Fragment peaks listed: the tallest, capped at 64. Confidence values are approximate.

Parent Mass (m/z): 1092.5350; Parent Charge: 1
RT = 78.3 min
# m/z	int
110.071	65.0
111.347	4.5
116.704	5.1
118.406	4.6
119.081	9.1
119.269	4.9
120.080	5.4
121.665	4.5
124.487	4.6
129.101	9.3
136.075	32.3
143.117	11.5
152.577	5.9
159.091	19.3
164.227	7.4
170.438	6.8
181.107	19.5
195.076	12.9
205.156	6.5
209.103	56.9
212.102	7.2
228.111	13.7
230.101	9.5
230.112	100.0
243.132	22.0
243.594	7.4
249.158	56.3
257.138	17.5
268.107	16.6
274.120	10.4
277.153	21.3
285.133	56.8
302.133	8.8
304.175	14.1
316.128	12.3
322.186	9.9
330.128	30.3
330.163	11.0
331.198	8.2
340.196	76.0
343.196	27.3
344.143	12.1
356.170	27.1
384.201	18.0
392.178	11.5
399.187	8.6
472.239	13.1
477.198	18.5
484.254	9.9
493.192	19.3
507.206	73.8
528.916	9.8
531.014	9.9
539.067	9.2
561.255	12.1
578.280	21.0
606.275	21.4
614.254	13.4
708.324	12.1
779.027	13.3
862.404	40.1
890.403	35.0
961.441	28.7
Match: YIDDVFHAL (secure, 99%)
Modifications: none
Elemental formula: C52H73N11O15
Calculated mass: 1091.5288 Da
Precursor mass error: -0.9 ppm
Cleavages seen: 7 of 8
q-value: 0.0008
Protein match: GTP-binding protein Rit1 (RIT1, Q92963)
Measured neutral mass: 1091.528 Da
Matched peaks: 110.071: H immonium, 120.080: F immonium, 136.075: Y immonium, 249.158: a2, 277.153: b2, 322.186: y3-H2O, 330.128: internal-DDV, 340.196: y3, 344.143: internal-IDD, 356.170: internal-FHA, 384.201: internal-VFH, 392.178: b3, 477.198: internal-DDVF, 507.206: b4, 578.280: a5, 606.275: b5, 862.404: a7, 890.403: b7, 961.441: b8

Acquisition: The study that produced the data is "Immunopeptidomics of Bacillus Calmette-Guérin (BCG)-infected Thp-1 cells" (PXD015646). Sample details: organism: Homo sapiens infected with Mycobacterium bovis BCG; strain: THP-1; material: macrophage-like cells (PMA-differentiated); treatment: infection with BCG-GFP; extract: HLA class I-bound peptides (W6/32 immunoprecipitation); fraction: pooled odd HPLC fractions. Proteolytic digestion was not part of the sample preparation. What were the spectra measured on? Orbitrap Fusion Lumos.